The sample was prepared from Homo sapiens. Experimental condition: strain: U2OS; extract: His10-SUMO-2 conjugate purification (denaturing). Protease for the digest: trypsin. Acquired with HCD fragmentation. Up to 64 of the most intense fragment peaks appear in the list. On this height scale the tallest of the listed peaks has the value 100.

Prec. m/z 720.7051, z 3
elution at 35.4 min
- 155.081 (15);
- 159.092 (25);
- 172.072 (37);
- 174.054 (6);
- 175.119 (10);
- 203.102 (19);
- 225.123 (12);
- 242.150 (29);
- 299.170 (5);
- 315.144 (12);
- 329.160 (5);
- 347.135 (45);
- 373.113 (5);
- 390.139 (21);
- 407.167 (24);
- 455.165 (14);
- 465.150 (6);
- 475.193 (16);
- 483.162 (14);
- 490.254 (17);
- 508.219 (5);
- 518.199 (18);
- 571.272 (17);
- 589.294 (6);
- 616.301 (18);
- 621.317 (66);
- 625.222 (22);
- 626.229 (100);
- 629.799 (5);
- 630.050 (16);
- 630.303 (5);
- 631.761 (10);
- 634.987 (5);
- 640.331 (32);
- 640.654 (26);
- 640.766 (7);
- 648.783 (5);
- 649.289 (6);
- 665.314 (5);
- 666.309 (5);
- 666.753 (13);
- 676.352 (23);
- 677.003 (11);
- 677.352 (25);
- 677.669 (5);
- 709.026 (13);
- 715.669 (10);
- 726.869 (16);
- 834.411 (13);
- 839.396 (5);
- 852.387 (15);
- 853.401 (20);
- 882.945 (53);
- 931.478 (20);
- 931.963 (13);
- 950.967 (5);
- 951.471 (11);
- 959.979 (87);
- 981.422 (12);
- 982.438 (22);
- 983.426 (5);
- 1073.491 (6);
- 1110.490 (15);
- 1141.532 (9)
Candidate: LQGPPSQTPLPGPHHPDQTR [0.90]
Error: +2.9 ppm | Matched intensity: 35% | Backbone bonds with an ion: 9 of 19 | Source protein: E3 ubiquitin-protein ligase Hakai (CBLL1, Q75N03) | Location: 466-485
Peak identities:
- y1, 175.12
- b2-NH3, 225.12
- b2, 242.15
- b3, 299.17
- y10++, 571.27
- y5, 616.30
- y17+++, 621.32
- y12++, 676.35
- y13++, 726.87
- y15++, 834.41
- y16++, 882.95
- y17++, 931.48
- y18-H2O++, 950.97
- y18-NH3++, 951.47
- y18++, 959.98
- y10, 1141.53